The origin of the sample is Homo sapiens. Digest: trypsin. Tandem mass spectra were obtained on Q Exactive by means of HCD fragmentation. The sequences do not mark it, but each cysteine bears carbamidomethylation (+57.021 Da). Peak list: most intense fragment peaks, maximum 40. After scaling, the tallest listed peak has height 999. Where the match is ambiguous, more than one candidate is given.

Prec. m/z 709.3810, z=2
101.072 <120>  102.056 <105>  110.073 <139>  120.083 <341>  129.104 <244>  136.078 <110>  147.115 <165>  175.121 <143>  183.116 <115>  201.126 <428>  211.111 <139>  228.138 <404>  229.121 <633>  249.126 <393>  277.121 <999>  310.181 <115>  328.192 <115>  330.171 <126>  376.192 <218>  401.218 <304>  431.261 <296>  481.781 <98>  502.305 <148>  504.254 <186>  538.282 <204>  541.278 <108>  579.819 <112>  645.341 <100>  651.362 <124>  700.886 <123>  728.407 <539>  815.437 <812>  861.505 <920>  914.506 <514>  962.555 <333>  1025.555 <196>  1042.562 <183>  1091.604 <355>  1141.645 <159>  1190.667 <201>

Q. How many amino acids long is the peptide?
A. Number of residues: 13.

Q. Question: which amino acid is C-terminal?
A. It is lysine (K).

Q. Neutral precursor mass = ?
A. With 1.00728 as the proton mass, (m/z − 1.00728) × 2 = 1416.747 Da.

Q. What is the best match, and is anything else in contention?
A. {"FEVQVSPEAGVQK": "very high"}

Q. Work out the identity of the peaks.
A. 277.121: b2, 815.437: y8, 229.121: internal EV, 728.407: y7, 914.506: y9, 201.126: internal EV-CO, 228.138: internal VQ, 249.126: a2, 120.083: Imm-F, 431.261: y4, 129.104: y1-H2O, 376.192: b3, 504.254: b4, 1042.562: y10, 147.115: y1, 1141.645: y11, 502.305: y5, 211.111: internal EV-H2O, 101.072: Imm-Q, 102.056: Imm-E

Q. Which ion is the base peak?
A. m/z 277.121 corresponds to b2, i.e. the first 2 residues (FE), charge 1+.